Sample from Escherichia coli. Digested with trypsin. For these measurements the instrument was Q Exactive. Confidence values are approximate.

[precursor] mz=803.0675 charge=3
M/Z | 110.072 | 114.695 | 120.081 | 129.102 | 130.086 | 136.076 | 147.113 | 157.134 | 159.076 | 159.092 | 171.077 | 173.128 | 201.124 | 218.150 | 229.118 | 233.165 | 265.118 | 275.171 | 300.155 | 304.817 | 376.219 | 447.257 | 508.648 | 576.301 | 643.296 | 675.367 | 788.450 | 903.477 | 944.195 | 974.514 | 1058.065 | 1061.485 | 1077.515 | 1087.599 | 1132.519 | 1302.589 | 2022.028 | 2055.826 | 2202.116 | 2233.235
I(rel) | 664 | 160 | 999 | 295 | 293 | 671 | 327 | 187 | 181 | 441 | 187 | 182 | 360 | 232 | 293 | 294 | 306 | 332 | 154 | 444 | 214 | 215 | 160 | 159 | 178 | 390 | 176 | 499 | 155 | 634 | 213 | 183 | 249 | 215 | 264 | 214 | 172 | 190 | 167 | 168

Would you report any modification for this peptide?
No modification to report.

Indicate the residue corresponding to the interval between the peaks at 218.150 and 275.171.
They sit 57.021 apart, and that matches glycine (G) (residue mass 57.021).

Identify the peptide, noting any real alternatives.
#1 LFWQHGYEATSLADLVEATGAK	0.99

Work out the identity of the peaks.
{"y_1 +K": 147.113, "y_2 +A": 218.150, "y_3 +G": 275.171, "y_4 +T": 376.219, "y_5 +A": 447.257, "y_6 +E": 576.301, "y_7 +V": 675.367, "y_8 +L": 788.450, "y_9 +D": 903.477, "y_10 +A": 974.514, "y_11 +L": 1087.599, "b_8": 1061.485, "b_9 +A": 1132.519, "y_1-H2O": 129.102, "y_1-NH3": 130.086, "y_2-NH3": 201.124, "b_11-H2O": 1302.589, "a_2": 233.165, "internal TG": 159.076, "internal DL": 229.118, "internal LAD": 300.155, "imm. H": 110.072, "imm. F": 120.081, "imm. Y": 136.076, "imm. W": 159.092}

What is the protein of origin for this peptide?
HTH-type transcriptional repressor ComR (comR, P75952), residues 31 to 52.